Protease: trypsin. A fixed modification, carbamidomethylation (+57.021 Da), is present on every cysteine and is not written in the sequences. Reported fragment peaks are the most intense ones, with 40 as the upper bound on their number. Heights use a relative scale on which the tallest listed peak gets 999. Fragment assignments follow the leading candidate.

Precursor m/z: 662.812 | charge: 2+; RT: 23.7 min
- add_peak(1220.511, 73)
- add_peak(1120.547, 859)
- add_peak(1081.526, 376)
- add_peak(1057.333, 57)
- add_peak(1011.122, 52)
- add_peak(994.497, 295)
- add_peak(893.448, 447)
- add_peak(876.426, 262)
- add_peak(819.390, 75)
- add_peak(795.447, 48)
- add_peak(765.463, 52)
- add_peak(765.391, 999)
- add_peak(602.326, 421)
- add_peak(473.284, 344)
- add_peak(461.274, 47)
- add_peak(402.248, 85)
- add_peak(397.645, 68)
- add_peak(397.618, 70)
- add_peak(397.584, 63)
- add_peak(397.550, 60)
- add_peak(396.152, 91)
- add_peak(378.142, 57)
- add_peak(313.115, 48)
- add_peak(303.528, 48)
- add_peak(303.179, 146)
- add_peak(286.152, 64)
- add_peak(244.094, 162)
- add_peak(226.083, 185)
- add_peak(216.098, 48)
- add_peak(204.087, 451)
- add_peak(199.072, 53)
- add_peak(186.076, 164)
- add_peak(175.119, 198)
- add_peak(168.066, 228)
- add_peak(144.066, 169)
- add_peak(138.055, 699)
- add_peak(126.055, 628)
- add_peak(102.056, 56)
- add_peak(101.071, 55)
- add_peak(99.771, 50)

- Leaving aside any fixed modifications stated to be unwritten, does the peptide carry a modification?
  No modification to report.

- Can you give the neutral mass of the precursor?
  Multiplying (m/z − 1.00728) by 2 gives a neutral mass of 1323.609 Da.

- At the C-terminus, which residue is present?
  Arginine, R.

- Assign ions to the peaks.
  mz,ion
175.119,y1
303.179,y2
402.248,y3
473.284,y4
602.326,y5
765.391,y6
893.448,y7
994.497,y8
1081.526,y9
244.094,b2
286.152,y2-NH3
876.426,y7-NH3
226.083,b2-H2O
313.115,b3-H2O
102.056,a1
216.098,a2
101.071,Q immonium

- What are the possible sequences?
  * ENSTQYEAVQR, probability 0.99